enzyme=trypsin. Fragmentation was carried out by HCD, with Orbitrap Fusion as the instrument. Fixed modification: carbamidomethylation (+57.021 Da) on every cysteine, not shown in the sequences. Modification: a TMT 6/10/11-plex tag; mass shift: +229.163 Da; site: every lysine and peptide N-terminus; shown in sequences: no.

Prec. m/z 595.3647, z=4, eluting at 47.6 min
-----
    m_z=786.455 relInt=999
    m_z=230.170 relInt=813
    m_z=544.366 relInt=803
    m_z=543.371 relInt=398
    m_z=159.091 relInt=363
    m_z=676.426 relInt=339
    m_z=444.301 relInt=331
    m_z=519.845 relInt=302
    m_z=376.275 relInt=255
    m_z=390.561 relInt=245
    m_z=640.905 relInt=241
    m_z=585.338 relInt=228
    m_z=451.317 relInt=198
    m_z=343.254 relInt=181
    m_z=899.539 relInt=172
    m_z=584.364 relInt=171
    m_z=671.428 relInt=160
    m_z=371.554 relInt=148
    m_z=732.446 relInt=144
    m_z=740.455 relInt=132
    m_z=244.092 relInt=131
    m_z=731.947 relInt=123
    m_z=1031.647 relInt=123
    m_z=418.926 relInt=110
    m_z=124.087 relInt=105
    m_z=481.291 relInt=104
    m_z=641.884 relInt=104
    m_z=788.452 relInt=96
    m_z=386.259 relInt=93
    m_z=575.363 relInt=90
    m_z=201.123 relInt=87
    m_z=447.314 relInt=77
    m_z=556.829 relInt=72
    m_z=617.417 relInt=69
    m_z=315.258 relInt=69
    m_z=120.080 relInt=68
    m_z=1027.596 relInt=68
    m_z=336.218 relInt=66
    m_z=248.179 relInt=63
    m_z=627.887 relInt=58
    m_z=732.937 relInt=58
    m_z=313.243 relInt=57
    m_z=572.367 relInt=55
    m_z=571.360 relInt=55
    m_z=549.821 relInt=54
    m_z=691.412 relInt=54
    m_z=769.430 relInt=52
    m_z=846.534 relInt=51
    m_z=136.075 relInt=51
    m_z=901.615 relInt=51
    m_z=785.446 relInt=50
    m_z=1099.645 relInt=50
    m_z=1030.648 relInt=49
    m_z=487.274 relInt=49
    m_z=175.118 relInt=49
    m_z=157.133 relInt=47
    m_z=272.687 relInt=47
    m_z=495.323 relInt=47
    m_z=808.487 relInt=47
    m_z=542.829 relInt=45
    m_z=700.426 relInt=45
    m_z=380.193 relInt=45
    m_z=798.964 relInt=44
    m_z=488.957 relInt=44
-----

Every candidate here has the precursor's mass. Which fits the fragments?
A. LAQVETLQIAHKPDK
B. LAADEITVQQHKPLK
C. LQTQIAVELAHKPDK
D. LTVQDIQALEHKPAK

Which one? D, LTVQDIQALEHKPAK.

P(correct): 0.99
What each peak is: 376.275 [y1 +K], 447.314 [y2 +A], 544.366 [y3 +P], 272.687 [y3^2], 901.615 [y4 +K], 451.317 [y4^2], 519.845 [y5^2 +H], 584.364 [y6^2 +E], 640.905 [y7^2 +L], 676.426 [y8^2 +A], 740.455 [y9^2 +Q], 343.254 [b1 +L], 444.301 [b2 +T], 543.371 [b3 +V], 671.428 [b4 +Q], 786.455 [b5 +D], 899.539 [b6 +I], 1027.596 [b7 +Q], 575.363 [y6-H2O^2], 731.947 [y9-NH3^2], 769.430 [b5-NH3], 315.258 [a1], 201.123 [int. TV], 244.092 [int. QD], 380.193 [int. LEH], 495.323 [int. HK], 230.170 [whole tag], 732.446 [y9-NH3^2 isotope]